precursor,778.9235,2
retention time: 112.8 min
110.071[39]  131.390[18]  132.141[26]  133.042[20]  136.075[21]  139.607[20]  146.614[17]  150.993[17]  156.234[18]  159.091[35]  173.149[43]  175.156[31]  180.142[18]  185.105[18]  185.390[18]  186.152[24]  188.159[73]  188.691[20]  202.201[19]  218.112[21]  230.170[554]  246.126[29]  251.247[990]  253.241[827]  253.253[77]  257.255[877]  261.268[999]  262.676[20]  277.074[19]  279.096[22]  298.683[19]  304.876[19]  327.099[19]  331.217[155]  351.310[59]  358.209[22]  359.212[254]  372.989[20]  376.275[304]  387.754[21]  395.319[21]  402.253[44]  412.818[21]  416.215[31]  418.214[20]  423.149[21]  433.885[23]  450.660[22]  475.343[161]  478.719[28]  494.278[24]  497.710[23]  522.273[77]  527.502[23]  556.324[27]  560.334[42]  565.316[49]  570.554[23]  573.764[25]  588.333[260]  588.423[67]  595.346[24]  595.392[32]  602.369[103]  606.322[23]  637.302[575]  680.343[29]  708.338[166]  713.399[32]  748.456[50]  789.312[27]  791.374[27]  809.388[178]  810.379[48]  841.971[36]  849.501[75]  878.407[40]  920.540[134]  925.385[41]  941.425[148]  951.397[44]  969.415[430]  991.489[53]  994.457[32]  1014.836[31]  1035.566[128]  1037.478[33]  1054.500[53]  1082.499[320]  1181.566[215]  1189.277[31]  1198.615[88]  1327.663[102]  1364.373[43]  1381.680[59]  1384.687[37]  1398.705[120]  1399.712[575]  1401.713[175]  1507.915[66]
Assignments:
m/z 637.302: b(3)
m/z 230.170: intact tag
m/z 969.415: b(6)
m/z 1082.499: b(7)
m/z 376.275: y(1)
m/z 359.212: b(1)
m/z 1181.566: b(8)
m/z 809.388: b(5)
m/z 708.338: b(4)
m/z 475.343: y(2)
m/z 331.217: a(1)
m/z 941.425: a(6)
m/z 920.540: y(6)
m/z 1035.566: y(7)
m/z 522.273: b(2)
m/z 849.501: y(5)
m/z 588.423: y(3)
m/z 1054.500: a(7)
m/z 748.456: y(4)
m/z 951.397: b(6)-H2O
m/z 680.343: a(4)
m/z 791.374: b(5)-H2O
m/z 494.278: a(2)
m/z 136.075: Imm-Y
m/z 133.042: Imm-C(cam)
Possible peptides:
* [TMT6plex]-EYDATC[Carbamidomethyl]LVK[TMT6plex], 0.99
Calculated mass: 1555.8322 Da
Intensity explained: 37%
Bond coverage: 8 of 8
Taxon: Mytilus galloprovincialis
Measured neutral mass: 1555.832 Da
Order not fixed by the main ion series: none

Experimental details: The biological source of the sample is Mytilus galloprovincialis. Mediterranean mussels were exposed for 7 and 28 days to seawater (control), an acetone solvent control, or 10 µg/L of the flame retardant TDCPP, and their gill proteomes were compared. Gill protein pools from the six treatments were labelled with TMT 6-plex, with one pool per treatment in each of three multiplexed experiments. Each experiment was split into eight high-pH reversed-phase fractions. Recorded for this sample: run type: fraction series; material: gills; mixed conditions: control, solvent control (acetone) and TDCPP 10 µg/L at 7 and 28 days; extract: high pH reversed-phase peptide fraction; fraction: fraction 4. Digestion was done with trypsin. Spectra from LTQ Orbitrap Elite.